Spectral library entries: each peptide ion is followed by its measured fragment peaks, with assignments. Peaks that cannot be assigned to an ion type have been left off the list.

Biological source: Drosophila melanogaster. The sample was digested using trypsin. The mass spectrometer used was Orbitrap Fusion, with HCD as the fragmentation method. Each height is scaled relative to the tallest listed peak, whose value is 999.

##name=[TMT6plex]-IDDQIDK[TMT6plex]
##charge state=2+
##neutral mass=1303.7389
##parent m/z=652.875
质荷比 & 相对强度 & 归属 \\
230.170 & 999 & whole tag \\
244.092 & 15 & int(DQ) \\
315.259 & 186 & a1 \\
343.253 & 196 & b1 \\
359.119 & 27 & int(DDQ) \\
359.248 & 13 & y1-17 \\
376.275 & 771 & y1 \\
458.280 & 361 & b2 \\
472.203 & 12 & int(DDQI) \\
474.276 & 24 & y2-17 \\
491.302 & 237 & y2 \\
573.307 & 696 & b3 \\
604.385 & 131 & y3 \\
643.870 & 58 & precursor-18^2 \\
673.370 & 57 & a4 \\
701.365 & 287 & b4 \\
714.434 & 44 & y4-18 \\
715.416 & 78 & y4-17 \\
732.444 & 312 & y4 \\
786.454 & 60 & a5 \\
814.450 & 130 & b5 \\
830.440 & 11 & y5-17 \\
847.471 & 213 & y5 \\
929.476 & 426 & b6 \\
945.470 & 16 & y6-17 \\
962.497 & 244 & y6 \\
Probability correct: 99%

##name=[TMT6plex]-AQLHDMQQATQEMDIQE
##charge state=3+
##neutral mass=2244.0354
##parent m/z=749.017
质荷比 & 相对强度 & 归属 \\
148.060 & 103 & y1 \\
230.113 & 171 & int(TQ) \\
230.170 & 999 & whole tag \\
242.149 & 95 & int(QL) \\
247.074 & 99 & int(DM) \\
258.108 & 906 & y2-18 \\
259.092 & 458 & y2-17 \\
273.212 & 124 & a1 \\
276.118 & 177 & y2 \\
301.206 & 131 & b1 \\
359.155 & 89 & int(TQE) \\
397.720 & 854 & b5^2 \\
429.265 & 248 & b2 \\
463.240 & 293 & b6^2 \\
527.269 & 771 & b7^2 \\
542.348 & 371 & b3 \\
582.293 & 88 & b8-18^2 \\
582.785 & 156 & b8-17^2 \\
591.299 & 942 & b8^2 \\
618.304 & 106 & b9-17^2 \\
626.817 & 652 & b9^2 \\
668.336 & 659 & b10-18^2 \\
677.343 & 131 & b10^2 \\
679.407 & 319 & b4 \\
732.366 & 92 & b11-18^2 \\
741.372 & 135 & b11^2 \\
794.434 & 533 & b5 \\
805.892 & 134 & b12^2 \\
925.474 & 346 & b6 \\
1053.533 & 372 & b7 \\
1181.590 & 209 & b8 \\
1252.629 & 128 & b9 \\
Probability correct: 99%

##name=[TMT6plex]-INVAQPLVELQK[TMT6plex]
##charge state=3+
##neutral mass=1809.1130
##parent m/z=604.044
质荷比 & 相对强度 & 归属 \\
183.149 & 193 & int(PL-28) \\
200.102 & 30 & int(AQ) \\
201.123 & 27 & int(VE-28) \\
211.143 & 193 & int(PL) \\
229.117 & 53 & int(VE) \\
230.169 & 272 & whole tag \\
242.149 & 19 & int(LQ) \\
244.156 & 28 & y2-17^2 \\
310.212 & 53 & int(PLV) \\
315.258 & 22 & a1 \\
343.253 & 69 & b1 \\
376.274 & 440 & y1 \\
439.253 & 52 & int(PLVE) \\
457.295 & 184 & b2 \\
486.322 & 49 & y2-18 \\
487.306 & 132 & y2-17 \\
504.332 & 458 & y2 \\
528.333 & 32 & y7^2 \\
528.369 & 86 & a3 \\
539.337 & 22 & b3-17 \\
556.364 & 448 & b3 \\
599.406 & 38 & y3-18 \\
617.416 & 286 & y3 \\
627.400 & 482 & b4 \\
727.464 & 111 & a5 \\
728.443 & 41 & y4-18 \\
746.458 & 333 & y4 \\
755.459 & 999 & b5 \\
845.527 & 220 & y5 \\
937.600 & 19 & a7 \\
958.608 & 22 & y6 \\
965.595 & 107 & b7 \\
1055.663 & 62 & y7 \\
1064.662 & 23 & b8 \\
1193.703 & 20 & b9 \\
Probability correct: 99%

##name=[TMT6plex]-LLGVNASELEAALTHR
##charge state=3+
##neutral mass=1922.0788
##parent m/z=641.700
质荷比 & 相对强度 & 归属 \\
158.092 & 73 & y1-17 \\
175.119 & 365 & y1 \\
186.087 & 50 & int(NA) \\
197.128 & 46 & int(LT-18) \\
199.071 & 111 & int(SE-18) \\
215.138 & 132 & int(LT) \\
217.081 & 114 & int(SE) \\
230.169 & 158 & whole tag \\
239.113 & 70 & int(TH) \\
243.133 & 128 & int(EL) \\
295.150 & 111 & y2-17 \\
312.177 & 145 & y2 \\
314.170 & 36 & int(LEA) \\
315.258 & 72 & a1 \\
343.253 & 225 & b1 \\
390.210 & 34 & y7-18^2 \\
396.198 & 91 & y3-17 \\
413.224 & 279 & y3 \\
456.337 & 280 & b2 \\
509.281 & 38 & y4-17 \\
513.358 & 999 & b3 \\
526.308 & 282 & y4 \\
580.317 & 48 & y5-17 \\
584.432 & 177 & a4 \\
597.345 & 490 & y5 \\
612.426 & 901 & b4 \\
651.353 & 47 & y6-17 \\
668.382 & 838 & y6 \\
698.474 & 57 & a5 \\
726.469 & 884 & b5 \\
769.512 & 50 & a6 \\
779.414 & 117 & y7-18 \\
797.424 & 811 & y7 \\
797.506 & 353 & b6 \\
856.544 & 36 & a7 \\
866.527 & 246 & b7-18 \\
884.538 & 189 & b7 \\
910.508 & 417 & y8 \\
985.585 & 78 & a8 \\
986.588 & 83 & a8+i \\
995.569 & 78 & b8-18 \\
1013.580 & 466 & b8 \\
1021.539 & 47 & y9-18 \\
1039.550 & 184 & y9 \\
1126.581 & 147 & y10 \\
1127.584 & 158 & y10+i \\
Probability correct: 99%

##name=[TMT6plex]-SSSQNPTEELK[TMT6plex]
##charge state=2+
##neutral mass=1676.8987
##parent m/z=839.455
质荷比 & 相对强度 & 归属 \\
230.170 & 999 & whole tag \\
289.206 & 119 & a1 \\
317.201 & 272 & b1 \\
376.238 & 107 & a2 \\
376.275 & 611 & y1 \\
386.223 & 37 & b2-18 \\
404.233 & 239 & b2 \\
457.192 & 88 & int(PTEE) \\
463.270 & 119 & a3 \\
473.254 & 51 & b3-18 \\
489.359 & 393 & y2 \\
491.265 & 271 & b3 \\
570.276 & 35 & int(PTEEL) \\
591.329 & 280 & a4 \\
600.391 & 42 & y3-18 \\
601.313 & 70 & b4-18 \\
618.401 & 301 & y3 \\
619.323 & 503 & b4 \\
705.371 & 281 & a5 \\
715.356 & 37 & b5-18 \\
716.335 & 38 & b5-17 \\
729.434 & 40 & y4-18 \\
733.366 & 857 & b5 \\
747.443 & 174 & y4 \\
830.418 & 41 & b6 \\
830.456 & 45 & precursor-18^2 \\
830.948 & 237 & precursor-17^2 \\
848.491 & 98 & y5 \\
903.470 & 44 & a7 \\
927.533 & 59 & y6-18 \\
931.466 & 95 & b7 \\
945.543 & 675 & y6 \\
1032.513 & 60 & a8 \\
1042.564 & 39 & y7-17 \\
1059.586 & 158 & y7 \\
1060.508 & 161 & b8 \\
1161.556 & 35 & a9 \\
1172.534 & 36 & b9-17 \\
1187.643 & 37 & y8 \\
1189.550 & 217 & b9 \\
1274.680 & 47 & y9 \\
1275.683 & 52 & y9+i \\
1302.635 & 69 & b10 \\
1303.638 & 84 & b10+i \\
1361.706 & 51 & y10 \\
1362.715 & 58 & y10+i \\
Probability correct: 99%